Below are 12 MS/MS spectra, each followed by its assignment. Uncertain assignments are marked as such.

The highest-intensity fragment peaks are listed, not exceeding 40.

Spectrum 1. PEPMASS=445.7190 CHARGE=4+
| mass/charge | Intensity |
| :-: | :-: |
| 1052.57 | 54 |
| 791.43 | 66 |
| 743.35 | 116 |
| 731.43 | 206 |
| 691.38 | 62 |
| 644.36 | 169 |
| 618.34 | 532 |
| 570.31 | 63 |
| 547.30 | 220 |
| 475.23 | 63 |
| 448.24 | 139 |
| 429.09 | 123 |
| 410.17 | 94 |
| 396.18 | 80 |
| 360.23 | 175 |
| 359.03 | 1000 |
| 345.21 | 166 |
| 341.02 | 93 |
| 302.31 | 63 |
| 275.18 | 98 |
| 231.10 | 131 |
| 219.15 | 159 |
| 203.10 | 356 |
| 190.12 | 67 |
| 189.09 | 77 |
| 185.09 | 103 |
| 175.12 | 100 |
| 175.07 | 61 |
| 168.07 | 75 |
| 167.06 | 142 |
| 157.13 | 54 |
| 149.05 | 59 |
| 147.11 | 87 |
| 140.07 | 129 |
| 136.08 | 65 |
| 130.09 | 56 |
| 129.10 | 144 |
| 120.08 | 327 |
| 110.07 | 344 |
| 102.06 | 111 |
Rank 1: TESEGHSPSHLAVLC(cam)R
Confidence in the match: 99%
Taxon: Bos taurus
Fragment ions:
immonium E	102.06
immonium H	110.07
y(1)	175.12
a(2)	203.10
b(2)	231.10
y(3)	448.24
y(4)	547.30
y(10)^2	570.31
y(5)	618.34
y(6)	731.43
y(9)	1052.57

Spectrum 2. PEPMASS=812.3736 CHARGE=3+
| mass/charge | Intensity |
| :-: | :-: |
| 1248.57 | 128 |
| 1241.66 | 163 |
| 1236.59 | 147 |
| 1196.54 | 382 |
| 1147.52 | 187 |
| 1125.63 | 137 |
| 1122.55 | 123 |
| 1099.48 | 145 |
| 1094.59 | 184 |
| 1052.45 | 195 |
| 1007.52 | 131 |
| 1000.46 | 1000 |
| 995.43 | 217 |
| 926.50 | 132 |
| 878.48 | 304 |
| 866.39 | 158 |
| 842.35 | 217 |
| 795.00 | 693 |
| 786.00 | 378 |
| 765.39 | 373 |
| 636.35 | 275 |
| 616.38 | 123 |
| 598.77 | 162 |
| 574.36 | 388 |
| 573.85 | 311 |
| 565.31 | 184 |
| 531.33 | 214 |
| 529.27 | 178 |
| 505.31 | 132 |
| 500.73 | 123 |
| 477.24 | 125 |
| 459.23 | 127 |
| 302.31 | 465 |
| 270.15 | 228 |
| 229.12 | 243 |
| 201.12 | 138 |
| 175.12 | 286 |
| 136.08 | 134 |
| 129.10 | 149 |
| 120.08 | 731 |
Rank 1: TADRQYMEGFNDELEAFKDR
Confidence in the match: 99%
Taxon: Bos taurus
Fragment ions:
immonium F	120.08
immonium Y	136.08
y(1)	175.12
y(4)	565.31
y(5)	636.35
y(6)	765.39
b(7)	866.39
y(7)	878.48
b(8)	995.43
y(8)	1007.52
b(9)	1052.45
y(9)	1122.55
y(10)	1236.59

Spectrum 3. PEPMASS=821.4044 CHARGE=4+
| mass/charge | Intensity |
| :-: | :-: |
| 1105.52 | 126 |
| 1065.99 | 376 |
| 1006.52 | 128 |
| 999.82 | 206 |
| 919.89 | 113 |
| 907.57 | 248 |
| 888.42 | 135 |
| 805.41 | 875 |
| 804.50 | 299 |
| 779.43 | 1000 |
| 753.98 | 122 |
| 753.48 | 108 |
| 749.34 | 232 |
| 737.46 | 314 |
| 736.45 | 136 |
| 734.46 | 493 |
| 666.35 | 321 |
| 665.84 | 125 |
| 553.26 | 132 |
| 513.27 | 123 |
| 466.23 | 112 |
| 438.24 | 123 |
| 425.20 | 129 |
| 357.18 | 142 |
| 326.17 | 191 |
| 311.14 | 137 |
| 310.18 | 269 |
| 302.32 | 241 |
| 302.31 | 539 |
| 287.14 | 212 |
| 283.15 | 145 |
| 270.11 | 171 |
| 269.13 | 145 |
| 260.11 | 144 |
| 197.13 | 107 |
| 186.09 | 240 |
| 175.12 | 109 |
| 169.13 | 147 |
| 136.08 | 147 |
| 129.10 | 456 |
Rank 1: QGTPVEIEAVKPVDMGGDEPKEQVAASESER
Confidence in the match: 60%
Fragment ions:
y(1)	175.12
b(2)	186.09
b(3)-18	269.13
b(3)-17	270.11
b(3)	287.14
internal-PVE	326.17
internal-EQV	357.18
b(5)-17	466.23
y(10)^2	553.26
y(12)^2	665.84
y(7)	749.34
b(10)-18	1006.52
y(20)^2	1065.99
y(10)	1105.52

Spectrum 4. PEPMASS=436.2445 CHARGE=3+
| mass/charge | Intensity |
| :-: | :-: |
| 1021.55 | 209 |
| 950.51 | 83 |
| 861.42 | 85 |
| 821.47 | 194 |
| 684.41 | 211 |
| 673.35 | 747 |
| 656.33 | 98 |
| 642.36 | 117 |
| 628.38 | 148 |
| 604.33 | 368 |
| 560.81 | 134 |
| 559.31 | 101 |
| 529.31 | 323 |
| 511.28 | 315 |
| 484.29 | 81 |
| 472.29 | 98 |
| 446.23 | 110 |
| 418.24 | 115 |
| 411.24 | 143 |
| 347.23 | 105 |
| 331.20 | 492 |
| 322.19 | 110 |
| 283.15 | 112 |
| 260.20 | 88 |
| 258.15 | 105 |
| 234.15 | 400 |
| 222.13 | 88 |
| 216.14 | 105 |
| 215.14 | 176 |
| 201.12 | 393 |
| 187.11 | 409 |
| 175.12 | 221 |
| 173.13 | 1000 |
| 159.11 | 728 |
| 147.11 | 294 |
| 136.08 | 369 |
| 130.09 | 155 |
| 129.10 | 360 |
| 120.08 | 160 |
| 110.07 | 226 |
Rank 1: VSVAEHSLHLSK
Confidence in the match: 99%
Taxon: Bos taurus
Fragment ions:
immonium H	110.07
y(1)-18	129.10
y(1)-17	130.09
y(1)	147.11
a(2)	159.11
internal-SL-28	173.13
b(2)	187.11
internal-SL	201.12
y(2)-18	216.14
y(2)	234.15
internal-SVA	258.15
y(3)	347.23
y(7)^2	411.24
y(4)	484.29
y(9)^2	511.28
y(10)^2	560.81
y(11)^2	604.33
y(6)	684.41
y(7)	821.47
y(8)	950.51
y(9)	1021.55

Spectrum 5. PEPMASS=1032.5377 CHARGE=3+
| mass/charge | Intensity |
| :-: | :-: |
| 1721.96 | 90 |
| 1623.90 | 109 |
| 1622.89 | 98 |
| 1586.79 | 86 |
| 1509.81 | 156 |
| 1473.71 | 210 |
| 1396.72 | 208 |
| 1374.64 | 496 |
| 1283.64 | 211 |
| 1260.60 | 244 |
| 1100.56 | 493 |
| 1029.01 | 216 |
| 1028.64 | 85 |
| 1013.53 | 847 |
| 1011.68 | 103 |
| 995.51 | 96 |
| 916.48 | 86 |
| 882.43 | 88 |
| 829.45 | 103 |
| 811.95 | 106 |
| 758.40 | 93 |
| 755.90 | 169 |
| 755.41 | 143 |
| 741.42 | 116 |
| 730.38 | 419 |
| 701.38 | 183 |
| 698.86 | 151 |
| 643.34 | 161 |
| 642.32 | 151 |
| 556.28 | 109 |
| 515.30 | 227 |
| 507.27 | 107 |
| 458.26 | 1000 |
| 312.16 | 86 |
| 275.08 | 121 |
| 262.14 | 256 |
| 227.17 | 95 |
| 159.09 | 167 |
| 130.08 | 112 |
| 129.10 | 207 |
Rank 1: KTWVWGPGGWGAILLVNC(cam)SPSVSGQPVDK
Confidence in the match: 99%
Taxon: Bos taurus
Fragment ions:
y(1)-18	129.10
immonium W	159.09
y(2)	262.14
internal-NC(cam)	275.08
internal-PVD	312.16
y(4)	458.26
y(10)^2	507.27
b(4)	515.30
internal-PSVSGQ	556.28
b(12)^2	642.32
y(6)	643.34
b(13)^2	698.86
b(5)	701.38
y(7)	730.38
b(14)^2	755.41
b(14)^2 iso1	755.90
b(6)	758.40
b(15)^2	811.95
y(8)	829.45
y(9)	916.48
y(10)-18	995.51
y(10)	1013.53
y(11)	1100.56
y(12)	1260.60
b(12)	1283.64
y(13)	1374.64
b(13)	1396.72
y(14)	1473.71
b(14)	1509.81
y(15)	1586.79
b(15)	1622.89
b(15) iso1	1623.90
b(16)	1721.96

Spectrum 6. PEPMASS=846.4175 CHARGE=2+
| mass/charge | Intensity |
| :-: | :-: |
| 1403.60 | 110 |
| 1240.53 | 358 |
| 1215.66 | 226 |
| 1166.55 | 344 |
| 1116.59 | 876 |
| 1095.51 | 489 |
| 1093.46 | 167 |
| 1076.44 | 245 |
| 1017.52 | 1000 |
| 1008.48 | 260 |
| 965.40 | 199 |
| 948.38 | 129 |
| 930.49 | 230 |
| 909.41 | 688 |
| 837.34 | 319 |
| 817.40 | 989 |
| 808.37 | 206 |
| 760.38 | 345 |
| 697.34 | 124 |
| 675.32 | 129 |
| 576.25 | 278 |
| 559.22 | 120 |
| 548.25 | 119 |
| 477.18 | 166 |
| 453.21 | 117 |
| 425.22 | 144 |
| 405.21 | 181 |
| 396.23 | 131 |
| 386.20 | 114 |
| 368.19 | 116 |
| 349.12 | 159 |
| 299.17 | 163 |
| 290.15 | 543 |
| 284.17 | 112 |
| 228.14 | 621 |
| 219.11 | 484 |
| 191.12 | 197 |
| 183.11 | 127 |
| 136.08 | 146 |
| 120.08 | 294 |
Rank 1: SGGM(ox)QVVSLGPSC(cam)LQR
Confidence in the match: 90%
Taxon: Bos taurus
Fragment ions:
b(4)	349.12
b(5)	477.18
a(6)	548.25
b(6)-17	559.22
b(6)	576.25
b(7)	675.32
y(6)	760.38
y(7)	817.40
y(8)	930.49
y(9)	1017.52
y(10)	1116.59
y(11)	1215.66

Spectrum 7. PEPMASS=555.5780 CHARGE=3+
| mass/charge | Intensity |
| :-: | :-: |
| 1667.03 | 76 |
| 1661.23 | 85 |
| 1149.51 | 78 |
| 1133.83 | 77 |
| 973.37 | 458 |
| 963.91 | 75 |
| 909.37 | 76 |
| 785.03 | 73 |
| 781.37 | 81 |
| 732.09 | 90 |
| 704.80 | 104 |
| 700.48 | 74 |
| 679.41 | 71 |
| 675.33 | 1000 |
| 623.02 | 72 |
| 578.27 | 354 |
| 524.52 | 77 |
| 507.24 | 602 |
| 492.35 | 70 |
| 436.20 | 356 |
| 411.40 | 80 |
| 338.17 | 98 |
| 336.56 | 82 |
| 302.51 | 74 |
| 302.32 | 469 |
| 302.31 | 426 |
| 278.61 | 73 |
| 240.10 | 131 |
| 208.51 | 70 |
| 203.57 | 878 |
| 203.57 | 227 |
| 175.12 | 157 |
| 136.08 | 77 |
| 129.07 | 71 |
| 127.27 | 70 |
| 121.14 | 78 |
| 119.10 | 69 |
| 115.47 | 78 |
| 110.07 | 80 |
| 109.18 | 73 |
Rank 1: QQM(ox)ERGEDPAATC(cam)R
Confidence in the match: 90%
Fragment ions:
y(1)	175.12
b(2)-17	240.10
y(6)^2	338.17
y(3)	436.20
y(4)	507.24
y(5)	578.27
y(6)	675.33
y(12)^2	704.80
b(8)-17	973.37

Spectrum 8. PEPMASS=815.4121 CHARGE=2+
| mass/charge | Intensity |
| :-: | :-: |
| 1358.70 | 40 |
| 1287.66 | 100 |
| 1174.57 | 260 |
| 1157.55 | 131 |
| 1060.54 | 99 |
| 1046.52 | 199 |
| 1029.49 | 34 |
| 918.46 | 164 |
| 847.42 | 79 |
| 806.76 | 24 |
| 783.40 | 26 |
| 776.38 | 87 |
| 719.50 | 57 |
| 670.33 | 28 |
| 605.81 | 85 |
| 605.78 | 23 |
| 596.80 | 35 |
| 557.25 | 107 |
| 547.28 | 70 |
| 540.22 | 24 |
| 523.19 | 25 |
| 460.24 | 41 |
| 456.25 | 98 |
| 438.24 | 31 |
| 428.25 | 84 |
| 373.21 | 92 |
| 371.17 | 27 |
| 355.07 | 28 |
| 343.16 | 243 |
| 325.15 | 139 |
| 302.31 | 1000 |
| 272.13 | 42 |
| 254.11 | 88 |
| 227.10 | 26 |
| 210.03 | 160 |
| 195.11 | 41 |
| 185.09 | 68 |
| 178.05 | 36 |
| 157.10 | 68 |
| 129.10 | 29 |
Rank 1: SPSAIQQAATQSSPEK
Confidence in the match: 99%
Taxon: Bos taurus
Fragment ions:
y(1)-18	129.10
a(2)	157.10
b(2)	185.09
internal-PE	227.10
b(3)-18	254.11
b(3)	272.13
b(4)-18	325.15
b(4)	343.16
y(3)	373.21
a(5)	428.25
b(5)-18	438.24
b(5)	456.25
y(4)	460.24
y(5)	547.28
y(7)	776.38
b(8)	783.40
y(8)	847.42
y(9)	918.46
y(10)-17	1029.49
y(10)	1046.52
y(11)-17	1157.55
y(11)	1174.57
y(12)	1287.66
y(13)	1358.70

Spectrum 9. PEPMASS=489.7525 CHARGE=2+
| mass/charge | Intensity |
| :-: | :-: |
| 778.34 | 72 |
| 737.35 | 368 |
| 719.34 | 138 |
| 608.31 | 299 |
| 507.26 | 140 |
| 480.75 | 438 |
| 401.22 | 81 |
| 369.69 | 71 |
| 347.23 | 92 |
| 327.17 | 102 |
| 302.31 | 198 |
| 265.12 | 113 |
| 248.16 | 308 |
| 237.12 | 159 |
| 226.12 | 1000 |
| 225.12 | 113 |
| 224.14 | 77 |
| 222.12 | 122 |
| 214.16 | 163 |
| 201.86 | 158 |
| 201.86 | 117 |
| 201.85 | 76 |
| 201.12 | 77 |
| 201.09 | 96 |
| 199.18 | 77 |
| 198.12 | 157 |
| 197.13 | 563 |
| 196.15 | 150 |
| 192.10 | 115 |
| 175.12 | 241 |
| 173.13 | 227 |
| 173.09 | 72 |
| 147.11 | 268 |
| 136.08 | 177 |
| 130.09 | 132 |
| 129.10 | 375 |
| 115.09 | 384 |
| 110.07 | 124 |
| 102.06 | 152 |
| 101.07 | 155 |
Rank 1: QLETC(cam)VTK
Confidence in the match: 99%
Taxon: Bos taurus
Fragment ions:
a(1)	101.07
immonium E	102.06
y(1)-18	129.10
y(1)-17	130.09
y(1)	147.11
a(2)	214.16
b(2)-18	224.14
b(2)-17	225.12
y(2)	248.16
y(3)	347.23
p-18^2	480.75
y(4)	507.26
y(5)	608.31
y(6)-18	719.34
y(6)	737.35

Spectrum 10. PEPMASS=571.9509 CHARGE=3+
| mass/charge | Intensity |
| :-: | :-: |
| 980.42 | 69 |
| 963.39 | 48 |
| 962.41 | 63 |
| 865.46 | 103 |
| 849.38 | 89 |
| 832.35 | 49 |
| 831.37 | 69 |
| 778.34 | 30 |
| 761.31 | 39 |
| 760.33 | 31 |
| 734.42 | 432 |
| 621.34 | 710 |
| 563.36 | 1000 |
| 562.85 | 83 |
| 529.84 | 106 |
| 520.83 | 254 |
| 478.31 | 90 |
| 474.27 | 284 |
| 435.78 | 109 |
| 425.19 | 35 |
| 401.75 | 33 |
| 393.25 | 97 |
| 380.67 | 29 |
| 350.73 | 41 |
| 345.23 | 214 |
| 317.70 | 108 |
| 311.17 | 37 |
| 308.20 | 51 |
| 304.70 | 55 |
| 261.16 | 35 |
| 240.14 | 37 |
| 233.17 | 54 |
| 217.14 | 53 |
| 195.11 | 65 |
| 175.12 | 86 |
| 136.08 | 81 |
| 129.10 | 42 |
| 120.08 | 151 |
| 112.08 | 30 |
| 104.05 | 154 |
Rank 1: QKEGYGDAMLFEGLR
Confidence in the match: 99%
Taxon: Bos taurus
Fragment ions:
immonium M	104.05
immonium F	120.08
immonium Y	136.08
y(1)	175.12
internal-LF-28	233.17
b(2)-17	240.14
internal-LF	261.16
y(5)^2	311.17
y(3)	345.23
b(7)-18^2	380.67
b(8)^2	425.19
y(4)	474.27
y(5)	621.34
y(6)	734.42
b(7)-18	760.33
b(7)-17	761.31
b(7)	778.34
b(8)-18	831.37
b(8)-17	832.35
b(8)	849.38
y(7)	865.46
b(9)-18	962.41
b(9)-17	963.39
b(9)	980.42

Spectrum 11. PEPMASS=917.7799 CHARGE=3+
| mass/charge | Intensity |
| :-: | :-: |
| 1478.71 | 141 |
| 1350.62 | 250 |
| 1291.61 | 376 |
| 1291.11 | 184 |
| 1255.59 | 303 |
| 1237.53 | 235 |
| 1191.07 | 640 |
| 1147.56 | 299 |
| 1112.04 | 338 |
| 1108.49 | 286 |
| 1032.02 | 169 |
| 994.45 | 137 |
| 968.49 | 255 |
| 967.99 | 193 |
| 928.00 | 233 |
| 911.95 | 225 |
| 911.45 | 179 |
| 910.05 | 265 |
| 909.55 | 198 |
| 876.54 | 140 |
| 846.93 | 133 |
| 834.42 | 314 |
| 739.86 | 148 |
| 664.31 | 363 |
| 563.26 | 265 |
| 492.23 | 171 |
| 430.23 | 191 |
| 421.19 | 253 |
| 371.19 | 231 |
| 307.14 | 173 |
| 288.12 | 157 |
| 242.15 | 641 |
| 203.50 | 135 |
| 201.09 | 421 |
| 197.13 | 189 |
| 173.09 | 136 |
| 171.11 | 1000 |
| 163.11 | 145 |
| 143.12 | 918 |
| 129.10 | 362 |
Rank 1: GLAESAC(cam)QLETLKLENC(cam)GLTAANC(cam)K
Confidence in the match: 99%
Taxon: Bos taurus
Fragment ions:
y(1)-18	129.10
a(2)	143.12
b(2)	171.11
internal-TA	173.09
internal-AE	201.09
b(3)	242.15
internal-AES	288.12
y(2)	307.14
b(4)	371.19
y(3)	421.19
y(4)	492.23
y(5)	563.26
y(6)	664.31
y(13)^2	739.86
y(8)	834.42
y(15)^2	846.93
y(16)^2	911.45
y(16)^2 iso1	911.95
y(17)^2	967.99
y(17)^2 iso1	968.49
y(9)	994.45
y(18)^2	1032.02
y(10)	1108.49
y(19)^2	1112.04
y(20)^2	1147.56
y(21)^2	1191.07
y(11)	1237.53
y(22)^2	1255.59
y(23)^2	1291.11
y(23)^2 iso1	1291.61
y(12)	1350.62
y(13)	1478.71

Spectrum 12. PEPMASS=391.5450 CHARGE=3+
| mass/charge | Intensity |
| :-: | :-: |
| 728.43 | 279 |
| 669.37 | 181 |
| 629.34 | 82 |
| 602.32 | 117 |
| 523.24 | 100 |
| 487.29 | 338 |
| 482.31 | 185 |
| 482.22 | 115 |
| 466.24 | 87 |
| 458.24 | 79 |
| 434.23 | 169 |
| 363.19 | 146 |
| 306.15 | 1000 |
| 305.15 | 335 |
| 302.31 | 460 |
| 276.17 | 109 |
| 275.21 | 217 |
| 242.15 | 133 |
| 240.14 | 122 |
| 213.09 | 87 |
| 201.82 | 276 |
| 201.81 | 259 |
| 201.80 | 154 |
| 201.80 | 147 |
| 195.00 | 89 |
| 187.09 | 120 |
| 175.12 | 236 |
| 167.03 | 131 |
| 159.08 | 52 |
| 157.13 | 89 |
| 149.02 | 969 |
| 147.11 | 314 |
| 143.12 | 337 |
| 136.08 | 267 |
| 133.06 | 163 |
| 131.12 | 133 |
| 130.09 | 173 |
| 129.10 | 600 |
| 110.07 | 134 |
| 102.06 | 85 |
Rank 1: LQETVDPDKK
Confidence in the match: 99%
Taxon: Bos taurus
Fragment ions:
immonium E	102.06
y(1)-18	129.10
y(1)-17	130.09
y(1)	147.11
b(2)	242.15
y(2)	275.21
y(8)^2	466.24
y(4)	487.29
y(5)	602.32

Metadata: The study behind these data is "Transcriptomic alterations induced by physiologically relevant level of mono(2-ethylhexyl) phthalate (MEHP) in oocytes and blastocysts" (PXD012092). The sample was sourced from Bos taurus. Pooled oocytes lysed in 8 M urea, reduced, alkylated, trypsin digested, desalted on Oasis HLB; nanoAcquity UPLC with a T3 HSS C18 column and a 155 min gradient; Q Exactive HF, DDA Top20. The sample: material: in vitro matured oocytes (pool of 200). Digestion: trypsin.